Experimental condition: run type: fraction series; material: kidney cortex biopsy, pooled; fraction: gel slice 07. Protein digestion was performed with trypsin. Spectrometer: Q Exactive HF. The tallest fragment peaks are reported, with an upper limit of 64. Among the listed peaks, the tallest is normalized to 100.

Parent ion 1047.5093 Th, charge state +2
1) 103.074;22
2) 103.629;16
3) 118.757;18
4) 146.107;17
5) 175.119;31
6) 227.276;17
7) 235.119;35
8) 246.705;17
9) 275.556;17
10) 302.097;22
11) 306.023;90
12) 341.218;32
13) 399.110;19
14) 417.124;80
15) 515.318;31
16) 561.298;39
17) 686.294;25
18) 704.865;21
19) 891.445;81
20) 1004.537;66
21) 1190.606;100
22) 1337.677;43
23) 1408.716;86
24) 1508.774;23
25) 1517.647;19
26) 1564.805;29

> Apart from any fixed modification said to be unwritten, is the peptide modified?
Yep: deamidation on N1.

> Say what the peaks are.
1190.61: y10+
1408.72: y12+
891.45: y8+
417.12: b4+
1004.54: y9+
1337.68: y11+
561.30: y5+
341.22: internal-LGVA
175.12: y1+
1564.81: y14+
686.29: b7+
302.10: b3+
704.87: y12++
399.11: b4-H2O+

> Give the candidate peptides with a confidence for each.
N[+0.9840]GEDLGVAFWISKDSLADR 95%

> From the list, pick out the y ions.
y1, y5, y8, y9, y10, y11, y12 and y14.

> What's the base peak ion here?
m/z 1190.606 is labelled y10+, which refers to the last 10 residues (WISKDSLADR), charge 1+.